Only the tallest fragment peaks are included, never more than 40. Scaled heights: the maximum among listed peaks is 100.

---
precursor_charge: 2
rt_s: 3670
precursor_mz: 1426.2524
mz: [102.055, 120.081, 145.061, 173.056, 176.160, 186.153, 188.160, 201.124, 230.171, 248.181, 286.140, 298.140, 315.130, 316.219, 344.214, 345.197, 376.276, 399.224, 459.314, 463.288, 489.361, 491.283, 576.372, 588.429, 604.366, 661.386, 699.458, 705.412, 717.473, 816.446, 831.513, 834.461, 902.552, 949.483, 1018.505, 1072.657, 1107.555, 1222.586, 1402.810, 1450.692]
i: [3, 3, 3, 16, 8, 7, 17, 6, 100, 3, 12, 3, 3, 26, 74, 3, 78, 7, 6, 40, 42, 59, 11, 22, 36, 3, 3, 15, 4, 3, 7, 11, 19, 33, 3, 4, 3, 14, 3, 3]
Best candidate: [+229.1629]-NFLTEDSADLDSIEAVANEVLK[+229.1629]
Chance of being right: 99%
Theoretical neutral mass: 2850.4904 Da | Intensity explained: 87% | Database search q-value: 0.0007 | Source protein: Laminin subunit beta-1 (Lamb1, P02469) | Precursor neutral mass: 2850.490 Da
Annotated peaks:
102.055 Imm-E
120.081 Imm-F
201.124 internal SI
230.171 intact tag
315.130 internal ANE
316.219 a1
344.214 b1
376.276 y1
463.288 a2
489.361 y2
491.283 b2
576.372 a3
588.429 y3
604.366 b3
699.458 y4-H2O
705.412 b4
717.473 y4
816.446 b5-H2O
831.513 y5
834.461 b5
902.552 y6
949.483 b6
1018.505 b7-H2O
1072.657 y8
1107.555 b8
1222.586 b9
1450.692 b11

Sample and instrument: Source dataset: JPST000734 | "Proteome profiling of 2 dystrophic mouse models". The sample derives from Mus musculus. Cleavage enzyme: trypsin. Fragmentation was carried out by HCD, with Q Exactive as the instrument.